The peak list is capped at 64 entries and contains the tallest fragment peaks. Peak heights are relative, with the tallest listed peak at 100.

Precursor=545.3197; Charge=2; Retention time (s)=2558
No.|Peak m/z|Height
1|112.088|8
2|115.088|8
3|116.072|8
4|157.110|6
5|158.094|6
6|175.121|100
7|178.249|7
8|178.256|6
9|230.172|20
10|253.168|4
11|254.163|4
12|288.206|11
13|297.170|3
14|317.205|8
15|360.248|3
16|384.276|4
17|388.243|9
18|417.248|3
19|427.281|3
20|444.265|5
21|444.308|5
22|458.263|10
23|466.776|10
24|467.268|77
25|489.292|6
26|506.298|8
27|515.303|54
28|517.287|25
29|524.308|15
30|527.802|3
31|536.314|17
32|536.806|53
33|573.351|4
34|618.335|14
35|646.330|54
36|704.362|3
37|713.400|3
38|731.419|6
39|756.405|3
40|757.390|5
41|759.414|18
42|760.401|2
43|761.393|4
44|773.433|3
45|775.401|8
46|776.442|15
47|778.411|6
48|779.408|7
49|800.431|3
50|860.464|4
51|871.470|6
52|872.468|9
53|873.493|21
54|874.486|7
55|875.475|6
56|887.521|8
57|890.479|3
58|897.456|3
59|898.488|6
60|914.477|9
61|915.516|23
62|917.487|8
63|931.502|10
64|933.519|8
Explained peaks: 112.09 imm(R-NH3) | 157.11 y(1)-H2O | 158.09 y(1)-NH3 | 175.12 y(1) | 230.17 cleaved tag | 317.21 b(1) | 360.25 a(2) | 388.24 b(2) | 427.28 y(3)-NH3 | 444.31 y(3) | 458.26 b(6)^2+ | 489.29 a(3) | 517.29 b(3) | 536.31 precursor-H2O^2+ | 536.81 precursor-NH3^2+ | 573.35 y(4) | 618.34 a(4) | 646.33 b(4) | 731.42 a(5) | 756.41 y(6)-NH3 | 759.41 b(5) | 773.43 y(6) | 887.52 a(6) | 898.49 b(6)-NH3 | 915.52 b(6)
Peptide matches:
#1 [TMT6plex]-SAEELRR (prob. 95%)
Chemical formula: C42[13C]4H81N14[15N]O15; Error: +9.8 ppm; Share of listed intensity explained: 52%; Cleavages seen: 6 of 6; Source protein: Meso-diaminopimelate D-dehydrogenase (Dhaf_0187, B8FZH2); Neutral mass: 1088.625 Da; Order not shown by the fragments: none

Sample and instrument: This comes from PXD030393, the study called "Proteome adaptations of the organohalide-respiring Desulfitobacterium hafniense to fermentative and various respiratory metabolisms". Taxonomy: Desulfitobacterium hafniense DCB-2. Sample conditions: strain: DCB-2; material: cells; extract: OFF-Gel peptide fraction; fraction: 08. The protein sample was treated with trypsin for digestion. Spectra were recorded on Orbitrap Fusion Lumos using HCD fragmentation.